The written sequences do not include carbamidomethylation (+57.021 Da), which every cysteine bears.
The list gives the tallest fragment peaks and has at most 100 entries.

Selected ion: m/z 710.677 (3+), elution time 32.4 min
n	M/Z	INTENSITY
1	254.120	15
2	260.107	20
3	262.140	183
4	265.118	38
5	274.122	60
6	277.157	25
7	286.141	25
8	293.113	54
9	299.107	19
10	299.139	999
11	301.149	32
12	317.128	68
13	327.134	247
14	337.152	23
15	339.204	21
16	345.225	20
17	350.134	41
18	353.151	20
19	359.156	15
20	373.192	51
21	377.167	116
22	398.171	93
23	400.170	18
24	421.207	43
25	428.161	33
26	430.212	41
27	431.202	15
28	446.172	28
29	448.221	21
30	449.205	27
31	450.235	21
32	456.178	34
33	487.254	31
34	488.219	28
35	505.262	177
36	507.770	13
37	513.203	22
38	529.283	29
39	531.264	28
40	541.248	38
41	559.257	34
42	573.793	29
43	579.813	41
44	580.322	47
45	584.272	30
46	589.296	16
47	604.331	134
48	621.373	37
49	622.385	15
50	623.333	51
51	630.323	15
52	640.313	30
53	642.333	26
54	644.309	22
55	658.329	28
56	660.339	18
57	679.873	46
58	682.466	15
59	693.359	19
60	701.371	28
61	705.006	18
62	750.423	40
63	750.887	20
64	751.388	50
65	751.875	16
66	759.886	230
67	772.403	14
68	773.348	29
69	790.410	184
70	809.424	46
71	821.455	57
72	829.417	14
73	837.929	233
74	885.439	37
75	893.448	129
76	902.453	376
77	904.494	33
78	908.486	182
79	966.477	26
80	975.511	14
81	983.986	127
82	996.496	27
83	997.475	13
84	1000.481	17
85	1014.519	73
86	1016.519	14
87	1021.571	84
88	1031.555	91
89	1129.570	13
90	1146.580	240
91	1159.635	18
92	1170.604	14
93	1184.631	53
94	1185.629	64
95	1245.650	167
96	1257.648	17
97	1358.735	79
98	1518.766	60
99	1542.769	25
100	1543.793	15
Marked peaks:
262.140,y2
377.167,y3
505.262,y4
604.331,y5
790.410,y6
1031.555,y8
1146.580,y9
573.793,y9++
1245.650,y10
623.333,y10++
1358.735,y11
679.873,y11++
1518.766,y12
759.886,y12++
809.424,y13++
837.929,y14++
902.453,y15++
983.986,y16++
327.134,b2
456.178,b3
513.203,b4
359.156,y3-H2O
487.254,y4-H2O
772.403,y6-H2O
1014.519,y8-NH3
507.770,y8-NH3++
750.887,y12-H2O++
829.417,y14-NH3++
893.448,y15-H2O++
299.139,a2
705.006,precursor-NH3+++
260.107,int. VC
265.118,int. YE-CO
274.122,int. CL
286.141,int. EGV
293.113,int. YE
317.128,int. GVC
350.134,int. YEG
373.192,int. VCL
430.212,int. GVCL
446.172,int. EGVC
449.205,int. YEGV
488.219,int. CLVD
Candidate: YYEGVCLVDQLWVKDDK
Confidence in the match: 0.99
Modified residues: only the fixed ones
Molecular formula: C97H144N22O30S
Share of listed intensity explained: 72%
Bond coverage: 14 of 16
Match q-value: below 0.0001
From protein: Elongation factor Ts (tsf, Q1D1I0)
Location: 151-167
Species: Myxococcus xanthus
Observed mass: 2129.009 Da
Stretches of unproven order: Q10-L11, D16-K17
Likely also present: AYYLSAEYLLGR [z=2] - y3 345.225, b3 398.171, y5 621.373, y7 821.455, y8 908.486, y9 1021.571, y10 1184.631

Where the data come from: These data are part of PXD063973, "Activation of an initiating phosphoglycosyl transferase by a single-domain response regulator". Taxonomy: Myxococcus xanthus DK 1622. Experimental condition: strain: DK1622 background; material: cells. Proteolytic enzyme: trypsin. Measured on Orbitrap Exploris 480 (HCD).